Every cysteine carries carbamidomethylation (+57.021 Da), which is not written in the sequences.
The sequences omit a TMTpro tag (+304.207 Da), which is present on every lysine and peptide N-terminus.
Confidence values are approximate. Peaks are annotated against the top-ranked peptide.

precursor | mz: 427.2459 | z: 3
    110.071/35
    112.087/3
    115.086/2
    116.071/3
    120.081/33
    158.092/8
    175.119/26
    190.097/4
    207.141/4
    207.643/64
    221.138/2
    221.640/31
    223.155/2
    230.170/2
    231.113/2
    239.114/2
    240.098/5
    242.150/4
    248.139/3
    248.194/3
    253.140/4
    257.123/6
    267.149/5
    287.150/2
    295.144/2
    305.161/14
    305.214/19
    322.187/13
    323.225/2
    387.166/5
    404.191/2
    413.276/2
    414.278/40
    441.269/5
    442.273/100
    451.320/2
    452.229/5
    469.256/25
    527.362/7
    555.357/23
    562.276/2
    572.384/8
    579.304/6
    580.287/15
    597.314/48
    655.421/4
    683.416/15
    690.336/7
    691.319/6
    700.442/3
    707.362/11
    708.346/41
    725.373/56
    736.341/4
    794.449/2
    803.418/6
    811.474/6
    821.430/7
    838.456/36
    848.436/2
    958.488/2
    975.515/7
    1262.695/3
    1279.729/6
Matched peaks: 175.119 [y1] | 322.187 [y2] | 469.256 [y3] | 597.314 [y4] | 725.373 [y5] | 838.456 [y6] | 442.273 [b1] | 221.640 [b1^2+] | 555.357 [b2] | 683.416 [b3] | 811.474 [b4] | 158.092 [y1-17] | 305.161 [y2-17] | 452.229 [y3-17] | 579.304 [y4-18] | 580.287 [y4-17] | 708.346 [y5-17] | 821.430 [y6-17] | 794.449 [b4-17] | 414.278 [a1] | 527.362 [a2] | 655.421 [a3] | 1279.729 [precursor] | 242.150 [internal-LQ] | 257.123 [internal-QQ] | 267.149 [internal-FF-28] | 295.144 [internal-FF] | 404.191 [internal-QQF] | 110.071 [immonium H] | 112.087 [immonium R-17] | 120.081 [immonium F] | 305.214 [intact tag]
Assignment: HLQQFFR
Certainty: 0.99
Modified residues: only the fixed ones
Monoisotopic mass: 1278.7158 Da
Precursor error: +0.1 ppm
Matched intensity: 77%
Bond coverage: 6 of 6
Cleavage: one end was not made by the enzyme
Order not fixed by the main ion series: none

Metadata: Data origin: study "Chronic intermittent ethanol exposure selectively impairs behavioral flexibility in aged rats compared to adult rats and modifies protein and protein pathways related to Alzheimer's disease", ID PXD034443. organism=Rattus norvegicus. Experimental condition: material: hippocampus; time: young adult (8 weeks old at start); tmt mix: ethanol gavage and water gavage rats; fraction: 15. Digest: trypsin. Acquired on Q Exactive HF.